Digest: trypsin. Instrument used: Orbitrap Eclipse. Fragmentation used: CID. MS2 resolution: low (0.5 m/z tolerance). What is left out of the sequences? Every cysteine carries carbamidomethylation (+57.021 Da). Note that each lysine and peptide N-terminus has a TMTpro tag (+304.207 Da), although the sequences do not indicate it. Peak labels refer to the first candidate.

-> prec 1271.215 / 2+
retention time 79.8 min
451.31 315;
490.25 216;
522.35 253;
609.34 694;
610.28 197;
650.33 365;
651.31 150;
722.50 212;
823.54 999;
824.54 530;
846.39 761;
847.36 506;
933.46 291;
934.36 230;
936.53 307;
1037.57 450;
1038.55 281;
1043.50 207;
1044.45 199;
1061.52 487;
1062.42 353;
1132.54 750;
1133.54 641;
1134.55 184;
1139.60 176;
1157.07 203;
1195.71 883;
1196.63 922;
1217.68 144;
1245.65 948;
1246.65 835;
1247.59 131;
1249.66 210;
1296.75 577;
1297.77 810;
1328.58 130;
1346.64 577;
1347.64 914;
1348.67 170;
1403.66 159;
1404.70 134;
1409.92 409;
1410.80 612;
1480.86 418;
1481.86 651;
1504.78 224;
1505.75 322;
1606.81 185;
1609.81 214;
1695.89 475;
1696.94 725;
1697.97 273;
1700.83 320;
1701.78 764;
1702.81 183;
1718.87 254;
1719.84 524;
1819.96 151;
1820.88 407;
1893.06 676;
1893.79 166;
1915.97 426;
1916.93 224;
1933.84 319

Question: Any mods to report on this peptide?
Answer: No reportable modification.

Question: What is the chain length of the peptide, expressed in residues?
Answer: The peptide has 19 residues.

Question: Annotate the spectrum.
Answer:
451.31 y1
522.35 y2
609.34 y3
722.50 y4
823.54 y5
936.53 y6
1037.57 y7
1195.71 y9
1296.75 y10
1409.92 y11
1480.86 y12
1695.89 y14
490.25 b2
650.33 b3
846.39 b5
933.46 b6
1061.52 b7
1132.54 b8
1245.65 b9
1346.64 b10
1403.66 b11
1504.78 b12
1718.87 b14
1819.96 b15
1043.50 b7-H2O
1328.58 b10-H2O
1700.83 b14-H2O
1915.97 b16-NH3
1217.68 a9
610.28 y3 isotope
651.31 b3 isotope
824.54 y5 isotope
847.36 b5 isotope
1038.55 y7 isotope
1062.42 b7 isotope
1133.54 b8 isotope
1246.65 b9 isotope
1404.70 b11 isotope
1916.93 b16-NH3 isotope

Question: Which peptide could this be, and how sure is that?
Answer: ANCPVSQALTGTTITLSAK
Probability correct: 0.99